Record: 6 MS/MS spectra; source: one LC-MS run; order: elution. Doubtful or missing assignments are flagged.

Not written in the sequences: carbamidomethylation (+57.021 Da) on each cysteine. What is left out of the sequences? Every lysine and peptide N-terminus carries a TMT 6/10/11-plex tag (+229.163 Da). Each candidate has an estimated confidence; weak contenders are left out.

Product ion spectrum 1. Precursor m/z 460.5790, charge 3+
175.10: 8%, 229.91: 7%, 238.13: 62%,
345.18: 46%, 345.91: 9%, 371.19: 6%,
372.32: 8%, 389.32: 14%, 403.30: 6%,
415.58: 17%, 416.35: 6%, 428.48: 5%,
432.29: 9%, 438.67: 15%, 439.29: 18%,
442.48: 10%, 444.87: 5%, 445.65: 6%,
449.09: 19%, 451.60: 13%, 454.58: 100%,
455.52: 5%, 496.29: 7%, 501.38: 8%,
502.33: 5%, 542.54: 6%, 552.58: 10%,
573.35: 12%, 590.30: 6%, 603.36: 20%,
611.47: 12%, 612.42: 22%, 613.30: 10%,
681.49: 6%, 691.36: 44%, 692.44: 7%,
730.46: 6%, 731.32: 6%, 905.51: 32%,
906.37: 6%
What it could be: {"AAW[Trp->Kynurenin]EVDSGRR": "probable, 85%"}
PTMs: oxidation to kynurenine on W3
Elemental formula: C55[13C]4H95N18[15N]O19
Calculated mass: 1378.7156 Da
Assigned peaks:
175.10: 8% = y1, 229.91: 7% = none, 238.13: 62% = y4(2+),
345.18: 46% = y6(2+), 345.91: 9% = none, 371.19: 6% = y3-NH3,
372.32: 8% = b2, 389.32: 14% = none, 403.30: 6% = none,
415.58: 17% = none, 416.35: 6% = none, 428.48: 5% = none,
432.29: 9% = none, 438.67: 15% = none, 439.29: 18% = none,
442.48: 10% = none, 444.87: 5% = none, 445.65: 6% = none,
449.09: 19% = none, 451.60: 13% = none, 454.58: 100% = precursor-H2O(3+),
455.52: 5% = none, 496.29: 7% = none, 501.38: 8% = none,
502.33: 5% = none, 542.54: 6% = none, 552.58: 10% = none,
573.35: 12% = y5-NH3, 590.30: 6% = y5, 603.36: 20% = b9(2+),
611.47: 12% = none, 612.42: 22% = none, 613.30: 10% = none,
681.49: 6% = none, 691.36: 44% = b4, 692.44: 7% = b4 M+1,
730.46: 6% = none, 731.32: 6% = none, 905.51: 32% = b6,
906.37: 6% = b6 M+1

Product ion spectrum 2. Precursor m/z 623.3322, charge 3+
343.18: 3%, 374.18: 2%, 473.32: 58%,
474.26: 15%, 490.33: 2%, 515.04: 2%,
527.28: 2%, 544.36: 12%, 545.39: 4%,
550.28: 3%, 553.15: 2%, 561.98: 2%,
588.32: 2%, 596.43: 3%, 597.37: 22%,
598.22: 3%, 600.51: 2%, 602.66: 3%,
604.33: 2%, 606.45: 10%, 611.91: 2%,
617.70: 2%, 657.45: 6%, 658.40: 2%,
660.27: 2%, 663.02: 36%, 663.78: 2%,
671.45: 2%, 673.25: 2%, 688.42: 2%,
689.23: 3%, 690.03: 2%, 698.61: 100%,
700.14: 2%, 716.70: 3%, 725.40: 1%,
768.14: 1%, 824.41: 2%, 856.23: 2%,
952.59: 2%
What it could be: no confident match

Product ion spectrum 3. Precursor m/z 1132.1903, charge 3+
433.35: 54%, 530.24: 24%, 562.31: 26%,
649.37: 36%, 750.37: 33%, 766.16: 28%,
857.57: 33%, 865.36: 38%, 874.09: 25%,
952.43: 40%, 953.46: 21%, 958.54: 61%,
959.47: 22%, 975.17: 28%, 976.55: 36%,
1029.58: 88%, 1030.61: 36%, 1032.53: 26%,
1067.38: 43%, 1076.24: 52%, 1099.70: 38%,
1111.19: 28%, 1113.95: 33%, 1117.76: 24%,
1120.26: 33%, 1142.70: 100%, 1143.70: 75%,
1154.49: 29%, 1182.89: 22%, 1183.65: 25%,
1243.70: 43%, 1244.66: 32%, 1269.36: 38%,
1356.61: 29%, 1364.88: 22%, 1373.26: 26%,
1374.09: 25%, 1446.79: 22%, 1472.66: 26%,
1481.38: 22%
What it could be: {"EALSNLTALTSDSDTDSSSDSDSDTSEGK at M+1": "secure, 99%"}
PTMs: only the fixed ones
Elemental formula: C129[13C]8H223N33[15N]2O64
Calculated mass: 3392.5480 Da
Assigned peaks:
433.35: 54% = y2, 530.24: 24% = none, 562.31: 26% = y3,
649.37: 36% = y4, 750.37: 33% = y5, 766.16: 28% = y13(2+),
857.57: 33% = b6, 865.36: 38% = y6, 874.09: 25% = y15(2+),
952.43: 40% = y7, 953.46: 21% = y7 M+1, 958.54: 61% = b7,
959.47: 22% = b7 M+1, 975.17: 28% = y17(2+), 976.55: 36% = none,
1029.58: 88% = b8, 1030.61: 36% = b8 M+1, 1032.53: 26% = y18(2+),
1067.38: 43% = y8, 1076.24: 52% = y19(2+), 1099.70: 38% = none,
1111.19: 28% = none, 1113.95: 33% = none, 1117.76: 24% = none,
1120.26: 33% = none, 1142.70: 100% = b9, 1143.70: 75% = b9 M+1,
1154.49: 29% = y9, 1182.89: 22% = y21(2+), 1183.65: 25% = none,
1243.70: 43% = b10, 1244.66: 32% = b10 M+1, 1269.36: 38% = y23(2+) or y10,
1356.61: 29% = y11, 1364.88: 22% = none, 1373.26: 26% = b25(2+),
1374.09: 25% = none, 1446.79: 22% = none, 1472.66: 26% = none,
1481.38: 22% = b27(2+)

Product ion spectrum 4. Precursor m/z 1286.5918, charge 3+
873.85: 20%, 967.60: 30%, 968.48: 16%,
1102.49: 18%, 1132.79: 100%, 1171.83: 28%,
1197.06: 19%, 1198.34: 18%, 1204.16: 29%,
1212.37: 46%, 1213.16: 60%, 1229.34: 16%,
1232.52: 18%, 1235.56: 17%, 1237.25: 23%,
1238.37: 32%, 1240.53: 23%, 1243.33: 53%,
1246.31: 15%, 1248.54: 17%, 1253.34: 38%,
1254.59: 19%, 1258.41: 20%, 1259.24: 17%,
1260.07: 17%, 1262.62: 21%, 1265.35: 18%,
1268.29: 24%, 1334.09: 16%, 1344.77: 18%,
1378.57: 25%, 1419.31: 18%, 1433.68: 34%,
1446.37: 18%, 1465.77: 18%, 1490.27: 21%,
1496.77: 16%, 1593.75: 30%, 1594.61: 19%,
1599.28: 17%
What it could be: {"VETNQDWSLMCPNECPGLDEVWGEEFEK at M+1": "uncertain, 60%"}
Assigned peaks:
873.85: 20% = none, 967.60: 30% = y6 or b14(2+), 968.48: 16% = none,
1102.49: 18% = b7, 1132.79: 100% = y17(2+), 1171.83: 28% = none,
1197.06: 19% = none, 1198.34: 18% = none, 1204.16: 29% = none,
1212.37: 46% = y18(2+), 1213.16: 60% = none, 1229.34: 16% = none,
1232.52: 18% = none, 1235.56: 17% = y8-NH3, 1237.25: 23% = none,
1238.37: 32% = b19(2+), 1240.53: 23% = none, 1243.33: 53% = none,
1246.31: 15% = none, 1248.54: 17% = none, 1253.34: 38% = none,
1254.59: 19% = none, 1258.41: 20% = none, 1259.24: 17% = none,
1260.07: 17% = none, 1262.62: 21% = none, 1265.35: 18% = none,
1268.29: 24% = none, 1334.09: 16% = none, 1344.77: 18% = none,
1378.57: 25% = y21(2+), 1419.31: 18% = none, 1433.68: 34% = b10,
1446.37: 18% = none, 1465.77: 18% = none, 1490.27: 21% = none,
1496.77: 16% = y10, 1593.75: 30% = b11, 1594.61: 19% = b11 M+1,
1599.28: 17% = none

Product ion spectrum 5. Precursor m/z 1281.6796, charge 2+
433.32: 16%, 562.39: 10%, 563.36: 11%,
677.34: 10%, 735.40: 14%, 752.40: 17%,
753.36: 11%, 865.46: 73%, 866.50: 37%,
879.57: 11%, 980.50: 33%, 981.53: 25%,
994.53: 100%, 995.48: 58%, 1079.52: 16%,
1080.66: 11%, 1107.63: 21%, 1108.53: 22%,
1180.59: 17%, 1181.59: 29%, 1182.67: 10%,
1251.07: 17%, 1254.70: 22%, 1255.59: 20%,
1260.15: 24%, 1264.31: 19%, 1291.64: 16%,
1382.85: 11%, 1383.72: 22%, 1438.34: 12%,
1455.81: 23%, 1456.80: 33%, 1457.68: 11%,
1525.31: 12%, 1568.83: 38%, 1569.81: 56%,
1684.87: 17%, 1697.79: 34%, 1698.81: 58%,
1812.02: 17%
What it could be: {"YGINTTDIFQTVDLW[Trp->Kynurenin]EGK": "probable, 90%"}
PTMs: oxidation to kynurenine on W15
Elemental formula: C111[13C]8H182N24[15N]2O36
Calculated mass: 2561.3419 Da
Assigned peaks:
433.32: 16% = y2, 562.39: 10% = y3, 563.36: 11% = b3,
677.34: 10% = b4, 735.40: 14% = y4-NH3, 752.40: 17% = y4,
753.36: 11% = none, 865.46: 73% = y5, 866.50: 37% = y5 M+1,
879.57: 11% = b6, 980.50: 33% = y6, 981.53: 25% = y6 M+1,
994.53: 100% = b7, 995.48: 58% = b7 M+1, 1079.52: 16% = y7,
1080.66: 11% = y7 M+1, 1107.63: 21% = b8, 1108.53: 22% = none,
1180.59: 17% = y8, 1181.59: 29% = none, 1182.67: 10% = none,
1251.07: 17% = none, 1254.70: 22% = b9, 1255.59: 20% = b9 M+1,
1260.15: 24% = none, 1264.31: 19% = none, 1291.64: 16% = y9-NH3,
1382.85: 11% = none, 1383.72: 22% = none, 1438.34: 12% = none,
1455.81: 23% = y10, 1456.80: 33% = none, 1457.68: 11% = none,
1525.31: 12% = none, 1568.83: 38% = y11, 1569.81: 56% = none,
1684.87: 17% = none, 1697.79: 34% = b13, 1698.81: 58% = none,
1812.02: 17% = none

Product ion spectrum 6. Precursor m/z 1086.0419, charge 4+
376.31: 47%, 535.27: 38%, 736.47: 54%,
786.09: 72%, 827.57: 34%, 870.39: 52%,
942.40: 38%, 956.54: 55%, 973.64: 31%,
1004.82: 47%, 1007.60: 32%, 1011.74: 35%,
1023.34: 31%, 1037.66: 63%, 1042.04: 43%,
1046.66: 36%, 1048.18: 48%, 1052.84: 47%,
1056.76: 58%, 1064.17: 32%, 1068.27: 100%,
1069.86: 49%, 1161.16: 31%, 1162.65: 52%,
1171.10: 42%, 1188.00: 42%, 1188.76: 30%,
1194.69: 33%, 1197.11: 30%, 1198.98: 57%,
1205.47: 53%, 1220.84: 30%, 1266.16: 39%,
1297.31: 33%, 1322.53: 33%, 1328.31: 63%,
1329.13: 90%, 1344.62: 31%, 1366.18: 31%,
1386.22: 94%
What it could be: {"QIQDLELSSVEVDPCGDAQAAAEGAVLGLYEYDDLK at M+1": "uncertain, 45%", "QIQDLELSSVEVDPCGDAQ[Deamidated]AAAEGAVLGLYEYDDLK": "outside chance, 10%"}
Deamidation and a 13C precursor both add about 1 Da.
Assigned peaks for the leading candidate:
376.31: 47% = y1, 535.27: 38% = none, 736.47: 54% = none,
786.09: 72% = none, 827.57: 34% = b5, 870.39: 52% = none,
942.40: 38% = none, 956.54: 55% = b6, 973.64: 31% = none,
1004.82: 47% = none, 1007.60: 32% = none, 1011.74: 35% = y6,
1023.34: 31% = none, 1037.66: 63% = none, 1042.04: 43% = none,
1046.66: 36% = none, 1048.18: 48% = none, 1052.84: 47% = none,
1056.76: 58% = none, 1064.17: 32% = none, 1068.27: 100% = none,
1069.86: 49% = none, 1161.16: 31% = none, 1162.65: 52% = none,
1171.10: 42% = y20(2+), 1188.00: 42% = none, 1188.76: 30% = none,
1194.69: 33% = none, 1197.11: 30% = none, 1198.98: 57% = none,
1205.47: 53% = none, 1220.84: 30% = none, 1266.16: 39% = none,
1297.31: 33% = none, 1322.53: 33% = none, 1328.31: 63% = y23(2+),
1329.13: 90% = b23(2+), 1344.62: 31% = y9, 1366.18: 31% = none,
1386.22: 94% = none

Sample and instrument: Sample: Homo sapiens. Experimental condition: fraction: 18. Proteins were subjected to digestion with trypsin. Precursors were fragmented using CID; instrument: Orbitrap Fusion Lumos. Expect fragment mass errors of up to 0.5 m/z.